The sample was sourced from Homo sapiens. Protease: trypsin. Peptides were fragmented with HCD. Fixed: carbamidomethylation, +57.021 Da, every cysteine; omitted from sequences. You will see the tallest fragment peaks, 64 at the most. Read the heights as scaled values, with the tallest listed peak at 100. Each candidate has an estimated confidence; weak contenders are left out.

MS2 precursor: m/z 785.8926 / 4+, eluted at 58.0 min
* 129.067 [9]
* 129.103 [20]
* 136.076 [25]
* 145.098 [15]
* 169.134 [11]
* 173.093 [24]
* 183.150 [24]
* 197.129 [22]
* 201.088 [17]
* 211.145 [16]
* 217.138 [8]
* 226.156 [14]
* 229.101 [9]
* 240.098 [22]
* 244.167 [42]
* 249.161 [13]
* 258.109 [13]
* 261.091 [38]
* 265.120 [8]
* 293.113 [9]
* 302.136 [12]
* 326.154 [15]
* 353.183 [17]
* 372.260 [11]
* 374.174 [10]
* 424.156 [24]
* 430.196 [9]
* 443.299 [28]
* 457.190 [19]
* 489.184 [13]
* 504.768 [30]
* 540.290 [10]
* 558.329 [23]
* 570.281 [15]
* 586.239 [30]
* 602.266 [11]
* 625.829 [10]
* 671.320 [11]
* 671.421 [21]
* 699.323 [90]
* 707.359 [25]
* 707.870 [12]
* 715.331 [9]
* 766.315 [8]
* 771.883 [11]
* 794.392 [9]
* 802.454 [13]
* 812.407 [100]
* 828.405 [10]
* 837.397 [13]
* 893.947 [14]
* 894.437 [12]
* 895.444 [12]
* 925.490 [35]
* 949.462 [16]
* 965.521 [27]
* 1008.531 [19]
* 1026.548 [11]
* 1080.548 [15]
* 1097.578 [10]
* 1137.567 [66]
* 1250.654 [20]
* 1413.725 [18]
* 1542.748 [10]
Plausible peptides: {"LPPMMEIITAEQLMEYLGDYMLDAKPK": "confident"}
Molecular formula: C141H226N30O42S4
Monoisotopic mass: 3139.5354 Da
Mass error: +1.9 ppm
Matched intensity: 84%
Cleavages seen: 21 of 26
Protein: Ubiquitin carboxyl-terminal hydrolase MINDY-2 (MINDY2, Q8NBR6)
Protein positions: 283-309
Species: Homo sapiens
Neutral mass: 3139.541 Da
Assignments:
244.167,y2
372.260,y3
443.299,y4
558.329,y5
671.421,y6
802.454,y7
965.521,y8
1080.548,y9
1137.567,y10
1250.654,y11
625.829,y11 2+
1413.725,y12
707.359,y12 2+
1542.748,y13
771.883,y13 2+
837.397,y14 2+
893.947,y15 2+
211.145,b2
570.281,b5
699.323,b6
812.407,b7
925.490,b8
1026.548,b9
1097.578,b10
129.103,y1-H2O
226.156,y2-H2O
828.405,y14-H2O 2+
949.462,y16-NH3 2+
794.392,b7-H2O
1008.531,b9-H2O
183.150,a2
145.098,int TA-CO
173.093,int TA
201.088,int AE
229.101,int PM
240.098,int EQ-H2O
258.109,int EQ
261.091,int ME
265.120,int EY-CO
293.113,int EY
302.136,int TAE
326.154,int PPM
374.174,int MEI
424.156,int MEY
430.196,int TAEQ
489.184,int PMME
586.239,int PPMME
602.266,int PMMEI
136.076,imm Y